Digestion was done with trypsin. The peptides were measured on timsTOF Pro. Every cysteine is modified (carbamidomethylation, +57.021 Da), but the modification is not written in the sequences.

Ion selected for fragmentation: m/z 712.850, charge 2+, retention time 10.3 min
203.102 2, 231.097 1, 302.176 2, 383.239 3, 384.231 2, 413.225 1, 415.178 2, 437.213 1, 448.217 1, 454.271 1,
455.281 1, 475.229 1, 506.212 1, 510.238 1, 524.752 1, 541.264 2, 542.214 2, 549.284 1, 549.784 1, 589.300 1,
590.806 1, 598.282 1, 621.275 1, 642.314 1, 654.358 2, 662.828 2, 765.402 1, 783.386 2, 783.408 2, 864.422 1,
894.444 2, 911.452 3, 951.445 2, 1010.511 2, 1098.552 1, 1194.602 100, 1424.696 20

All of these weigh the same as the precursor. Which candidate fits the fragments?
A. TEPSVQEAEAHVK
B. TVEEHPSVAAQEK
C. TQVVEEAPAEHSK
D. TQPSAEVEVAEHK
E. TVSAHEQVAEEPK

A.

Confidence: 0.99
Assigned peaks:
mz,ion
1194.60,y11
1424.70,precursor
911.45,y8
383.24,y3
654.36,y6
541.26,int. PSVQE
1010.51,y9
894.44,y8-NH3
415.18,b4
203.10,a2
783.41,y7
589.30,y11-NH3²⁺
454.27,y4
549.78,y10²⁺ isotope
231.10,b2
642.31,b6
437.21,int. EAHV
549.28,y10²⁺
765.40,y7-H2O